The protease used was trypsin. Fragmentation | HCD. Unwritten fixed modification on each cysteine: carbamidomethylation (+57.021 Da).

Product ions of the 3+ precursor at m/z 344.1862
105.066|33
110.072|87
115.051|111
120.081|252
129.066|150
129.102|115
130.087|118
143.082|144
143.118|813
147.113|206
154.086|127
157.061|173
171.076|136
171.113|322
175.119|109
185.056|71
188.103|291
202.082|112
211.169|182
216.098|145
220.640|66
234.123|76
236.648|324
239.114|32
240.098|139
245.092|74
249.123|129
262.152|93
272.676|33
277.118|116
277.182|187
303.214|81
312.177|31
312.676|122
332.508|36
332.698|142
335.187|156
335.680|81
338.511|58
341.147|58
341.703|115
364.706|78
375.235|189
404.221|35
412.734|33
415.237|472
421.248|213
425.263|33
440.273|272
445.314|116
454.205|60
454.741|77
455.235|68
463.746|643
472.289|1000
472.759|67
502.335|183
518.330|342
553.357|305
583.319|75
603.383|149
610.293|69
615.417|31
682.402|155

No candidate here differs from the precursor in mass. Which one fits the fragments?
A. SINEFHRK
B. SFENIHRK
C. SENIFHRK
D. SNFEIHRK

D - SNFEIHRK. Matched b and y ions stand at 4 for A, 6 for B, 4 for C and 10 for D.

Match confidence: almost certain
Annotated peaks: 110.072 [immonium H] | 120.081 [immonium F] | 129.102 [y1-H2O] | 130.087 [y1-NH3] | 147.113 [y1] | 185.056 [b2-NH3] | 202.082 [b2] | 220.640 [y3 2+] | 277.182 [y4 2+] | 303.214 [y2] | 332.698 [y5-H2O 2+] | 338.511 [precursor-NH3 3+] | 341.703 [y5 2+] | 415.237 [y6 2+] | 440.273 [y3] | 463.746 [y7-NH3 2+] | 553.357 [y4] | 682.402 [y5]